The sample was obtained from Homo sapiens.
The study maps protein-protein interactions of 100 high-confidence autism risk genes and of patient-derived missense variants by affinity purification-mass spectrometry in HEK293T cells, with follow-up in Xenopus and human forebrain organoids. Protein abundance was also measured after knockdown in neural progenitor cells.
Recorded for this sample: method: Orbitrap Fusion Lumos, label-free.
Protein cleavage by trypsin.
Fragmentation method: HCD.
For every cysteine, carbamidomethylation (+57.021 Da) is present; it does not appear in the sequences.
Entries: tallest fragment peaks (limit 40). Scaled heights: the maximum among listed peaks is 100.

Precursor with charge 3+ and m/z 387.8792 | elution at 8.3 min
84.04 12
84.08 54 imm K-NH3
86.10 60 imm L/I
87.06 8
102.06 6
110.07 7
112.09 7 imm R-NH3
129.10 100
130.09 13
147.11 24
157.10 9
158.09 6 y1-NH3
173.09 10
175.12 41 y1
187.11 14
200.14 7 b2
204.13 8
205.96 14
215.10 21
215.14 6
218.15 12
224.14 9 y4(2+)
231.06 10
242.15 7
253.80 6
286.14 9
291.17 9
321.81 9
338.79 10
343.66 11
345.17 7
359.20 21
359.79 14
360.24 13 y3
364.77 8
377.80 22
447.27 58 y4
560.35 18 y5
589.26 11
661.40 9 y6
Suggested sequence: AKDDATLSGKR
Estimated probability: 0.98
Calculated mass: 1160.6149 Da; Share of listed intensity explained: 40%; Bond coverage: 6 of 10; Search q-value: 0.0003; From protein: 28 kDa heat- and acid-stable phosphoprotein (PDAP1, Q13442); Location: 163-173; Protein's organism: Homo sapiens; Residues the ladder does not order: A1-K2, D3-A5, G9-K10